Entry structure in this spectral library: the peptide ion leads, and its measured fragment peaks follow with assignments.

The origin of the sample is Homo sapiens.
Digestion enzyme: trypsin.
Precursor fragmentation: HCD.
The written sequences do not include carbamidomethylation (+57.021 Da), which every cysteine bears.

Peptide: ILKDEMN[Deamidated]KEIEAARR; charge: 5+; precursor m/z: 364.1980
101.071 6
102.055 10 E immonium
104.053 13 M immonium
110.071 7
120.081 15
129.102 100
130.086 15
136.076 36
145.096 8
147.113 32
175.119 31 y1
197.128 9
199.180 6 a2
210.024 10
212.021 7
214.154 8
217.081 8
218.149 8
226.118 6
237.150 15 y4++
244.127 8
245.076 11
249.159 6
251.045 6
252.050 11
258.022 7
272.171 9
301.672 8 y5++
312.685 8
319.183 12
324.858 12 y8+++
328.197 11
329.182 17
346.208 7
347.167 6
356.202 6
358.215 16 y6++
369.223 18
385.226 6 y3-NH3
392.226 11
406.722 6
422.734 33 y7++
426.721 8
442.753 14
444.222 5
446.234 11
456.748 22
485.263 13
486.783 35 y8++
487.230 7
487.298 15
488.235 20 y12+++
493.274 16
498.264 22
507.273 29
525.590 6
530.934 21 y13+++
544.297 37 y9++
559.320 7
609.814 14 y10++
616.341 8
617.335 9
674.334 6 y11++
731.846 7 y12++
Match confidence: 99%

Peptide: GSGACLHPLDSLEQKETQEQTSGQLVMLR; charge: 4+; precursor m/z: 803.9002
101.071 48 Q immonium
102.055 12 E immonium
110.072 20 H immonium
117.066 14 a2
117.103 13
120.081 15
129.067 10
129.102 14
136.076 19
145.061 22 b2
175.119 18 y1
184.072 15 b3-H2O
228.135 12
260.106 31
267.148 12
273.120 15 b4
274.120 18
288.203 11 y2
402.177 64
419.244 47 y3
501.244 24
518.313 69 y4
552.316 33
552.816 37
555.328 60
566.753 10
631.397 48 y5
683.292 22 b7
684.311 17
759.449 17 y6
760.463 11
761.365 13
761.573 22
761.771 19
761.972 16
770.699 12 b21+++
795.389 10
816.477 59 y7
881.439 20
890.446 10
903.511 63 y8
904.397 17
908.406 11
912.431 12 b17++
938.965 11
976.464 16 b18++
1004.557 53 y9
1019.475 15
1019.961 12
1023.500 10 y27+++
1024.506 16
1040.984 28 b19++
1076.010 14
1103.620 39
1104.627 51
1104.995 18
1105.610 24
1109.643 100
1121.518 10
1132.479 13
1155.524 12
1278.626 17
1292.084 11
1337.612 11 b13
Match confidence: 99%